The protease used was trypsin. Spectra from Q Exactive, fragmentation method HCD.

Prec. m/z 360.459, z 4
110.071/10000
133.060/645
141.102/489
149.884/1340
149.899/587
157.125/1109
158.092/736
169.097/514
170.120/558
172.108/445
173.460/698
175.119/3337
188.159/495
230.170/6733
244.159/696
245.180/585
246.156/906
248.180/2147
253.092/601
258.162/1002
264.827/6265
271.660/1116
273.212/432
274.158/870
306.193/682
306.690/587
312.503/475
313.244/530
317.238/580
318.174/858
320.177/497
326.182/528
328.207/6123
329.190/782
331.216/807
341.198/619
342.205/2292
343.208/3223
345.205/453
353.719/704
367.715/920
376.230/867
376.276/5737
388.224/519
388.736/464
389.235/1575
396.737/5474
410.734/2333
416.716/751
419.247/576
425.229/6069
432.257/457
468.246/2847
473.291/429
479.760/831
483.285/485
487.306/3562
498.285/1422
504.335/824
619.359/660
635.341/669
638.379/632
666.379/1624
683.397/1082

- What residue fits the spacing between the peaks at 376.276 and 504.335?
  The peaks are 128.059 apart, matching glutamine (Q) with residue mass 128.059.

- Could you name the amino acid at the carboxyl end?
  The residue is lysine (K).

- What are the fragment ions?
  y1 +K(tmt) = 376.276, y2 +Q = 504.335, y3 +D = 619.359, b2++ +(tmt)-ER = 258.162, b3++ +P = 306.690, b4 +A = 683.397, b4++ = 342.205, b5++ +H = 410.734, b5+++ = 274.158, b6++ +D = 468.246, b6+++ = 312.503, y2-NH3 = 487.306, y2-NH3++ = 244.159, b2-NH3 = 498.285, b4-NH3 = 666.379, a1 = 331.216, H immonium = 110.071, cleaved tag = 230.170

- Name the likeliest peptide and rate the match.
  (tmt)-ERPAHDQK(tmt)
Posterior probability: 98%
Other candidates: none found